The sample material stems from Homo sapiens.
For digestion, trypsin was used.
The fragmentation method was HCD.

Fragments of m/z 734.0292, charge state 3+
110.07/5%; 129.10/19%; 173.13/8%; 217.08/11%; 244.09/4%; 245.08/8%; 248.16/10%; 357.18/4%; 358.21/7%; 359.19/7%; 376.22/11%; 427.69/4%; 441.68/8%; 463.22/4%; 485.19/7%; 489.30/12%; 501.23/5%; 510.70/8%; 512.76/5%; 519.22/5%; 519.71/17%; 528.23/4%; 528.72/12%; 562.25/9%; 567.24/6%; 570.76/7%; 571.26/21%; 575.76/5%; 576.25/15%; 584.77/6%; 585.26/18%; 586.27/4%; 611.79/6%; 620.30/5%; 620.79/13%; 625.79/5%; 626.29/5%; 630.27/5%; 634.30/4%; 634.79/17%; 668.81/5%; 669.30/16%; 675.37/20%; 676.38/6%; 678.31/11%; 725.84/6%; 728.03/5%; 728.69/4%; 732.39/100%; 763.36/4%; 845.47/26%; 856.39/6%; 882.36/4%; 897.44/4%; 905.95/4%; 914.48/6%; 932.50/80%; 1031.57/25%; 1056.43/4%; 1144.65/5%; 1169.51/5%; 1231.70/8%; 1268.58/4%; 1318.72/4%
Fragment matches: 248.16 y2, 376.22 y3, 489.30 y4, 675.37 y6, 732.39 y7, 845.47 y8, 932.50 y9, 1031.57 y10, 1144.65 y11, 1231.70 y12, 1318.72 y13, 245.08 b2, 501.23 b4, 630.27 b5, 882.36 b7, 441.68 b7++, 485.19 b8++, 1056.43 b9, 528.72 b9++, 1169.51 b10, 585.26 b10++, 1268.58 b11, 634.79 b11++, 678.31 b12++, 763.36 b14++, 856.39 b16++, 129.10 y1-H2O, 358.21 y3-H2O, 359.19 y3-NH3, 914.48 y9-H2O, 905.95 y17-NH3++, 519.71 b9-H2O++, 576.25 b10-H2O++, 625.79 b11-H2O++, 626.29 b11-NH3++, 669.30 b12-H2O++, 725.84 b13-H2O++, 217.08 a2, 728.03 p-H2O+++, 244.09 internal-GGE, 357.18 internal-LGGE, 110.07 H immonium
Top hit: DEKQEN[Deamidated]HSSLVSLGGEIQTK (0.98)
Elemental formula: C91H150N26O37 | Monoisotopic mass: 2199.0655 Da | From protein: Zinc finger protein with KRAB and SCAN domains 4 (ZKSCAN4, Q969J2) | Taxon: Homo sapiens